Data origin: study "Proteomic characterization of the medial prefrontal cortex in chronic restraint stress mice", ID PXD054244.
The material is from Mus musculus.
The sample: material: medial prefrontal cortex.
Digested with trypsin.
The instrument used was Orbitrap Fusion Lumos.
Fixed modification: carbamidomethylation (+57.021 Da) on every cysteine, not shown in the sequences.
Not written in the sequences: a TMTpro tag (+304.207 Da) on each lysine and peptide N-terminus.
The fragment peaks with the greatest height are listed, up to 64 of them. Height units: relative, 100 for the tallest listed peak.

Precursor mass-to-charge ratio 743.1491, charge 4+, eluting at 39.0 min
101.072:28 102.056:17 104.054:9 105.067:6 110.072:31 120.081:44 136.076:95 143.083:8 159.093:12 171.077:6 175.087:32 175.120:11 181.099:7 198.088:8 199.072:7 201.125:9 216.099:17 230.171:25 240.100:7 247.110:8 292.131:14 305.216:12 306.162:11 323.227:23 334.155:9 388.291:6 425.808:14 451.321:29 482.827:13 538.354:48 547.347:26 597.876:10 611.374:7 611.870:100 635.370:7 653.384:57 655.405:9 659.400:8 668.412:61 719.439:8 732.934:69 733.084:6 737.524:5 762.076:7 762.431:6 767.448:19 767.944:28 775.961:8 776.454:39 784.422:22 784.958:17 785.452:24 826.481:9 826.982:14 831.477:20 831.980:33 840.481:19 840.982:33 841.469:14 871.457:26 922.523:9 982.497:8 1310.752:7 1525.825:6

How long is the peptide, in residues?
It contains 17 residues.

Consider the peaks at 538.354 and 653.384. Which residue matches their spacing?
A gap of 115.030 fits aspartate (D), residue mass 115.027.

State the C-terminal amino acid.
Lysine, written K.

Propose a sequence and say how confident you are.
#1 KINEELESQYQQSMDSK, probability 99%

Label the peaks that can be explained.
b5++ (611.870), imm Y (136.076), b7++ (732.934), b6++ (668.412), y3+ (653.384), y2+ (538.354), b8++ (776.454), b9++ isotope (840.982), b9-H2O++ isotope (831.980), y1+ (451.321), imm Q (101.072), b8-NH3++ (767.944), y5+ (871.457), b4++ (547.347), y4+ (784.422), b9-H2O++ (831.477), b8-H2O++ (767.448), b9++ (840.481), imm E (102.056), int. SQ (216.099), b2++ (425.808), int. QY (292.131), b3++ (482.827), cleaved tag (305.216), imm M (104.054), int. SQ-H2O (198.088), b6-H2O++ (659.400), y6-NH3+ (982.497), y3-H2O+ (635.370), b1+ (737.524)

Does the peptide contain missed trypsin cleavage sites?
1 missed: after K1.

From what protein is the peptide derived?
Small acidic protein (Smap, Q9R0P4), residues 75 to 91 (not unique: other genes encoding it, 1).